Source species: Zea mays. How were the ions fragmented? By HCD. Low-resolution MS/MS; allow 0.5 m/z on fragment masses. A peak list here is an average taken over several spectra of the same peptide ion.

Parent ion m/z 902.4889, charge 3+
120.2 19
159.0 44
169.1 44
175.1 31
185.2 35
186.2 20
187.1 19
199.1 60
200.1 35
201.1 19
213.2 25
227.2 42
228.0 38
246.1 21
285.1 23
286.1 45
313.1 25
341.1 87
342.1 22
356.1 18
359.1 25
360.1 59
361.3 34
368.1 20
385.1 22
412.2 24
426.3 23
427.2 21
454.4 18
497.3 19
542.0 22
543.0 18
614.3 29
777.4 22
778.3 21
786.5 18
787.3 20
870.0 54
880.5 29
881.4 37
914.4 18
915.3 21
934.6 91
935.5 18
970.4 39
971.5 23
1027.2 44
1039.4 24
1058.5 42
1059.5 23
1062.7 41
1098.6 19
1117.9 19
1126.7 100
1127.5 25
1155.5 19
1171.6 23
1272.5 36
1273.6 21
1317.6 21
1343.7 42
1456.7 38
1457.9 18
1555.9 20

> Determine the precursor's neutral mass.
Multiplying (m/z − 1.00728) by 3 gives a neutral mass of 2704.445 Da.

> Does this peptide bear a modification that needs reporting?
No, none to report.

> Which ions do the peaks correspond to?
y1+ = 175.1, y2+ = 361.3, y5+ = 614.3, y6+ = 777.4, y7+ = 914.4, y8+ = 971.5, y9+ = 1058.5, y10+ = 1171.6, y11+ = 1272.5, y12+ = 1343.7, y13+ = 1456.7, y14+ = 1555.9, y17++ = 934.6, y18++ = 970.4, y19++ = 1027.2, y20++ = 1062.7, y22++ = 1126.7, b2+ = 227.2, b3+ = 341.1, b4+ = 454.4, a2+ = 199.1, a3+ = 313.1, imm W = 159.0, y9+ isotope = 1059.5, y11+ isotope = 1273.6, y13+ isotope = 1457.9

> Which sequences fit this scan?
IINIGAANAPSQVLATLSGHYGPVWR (prob. 0.99)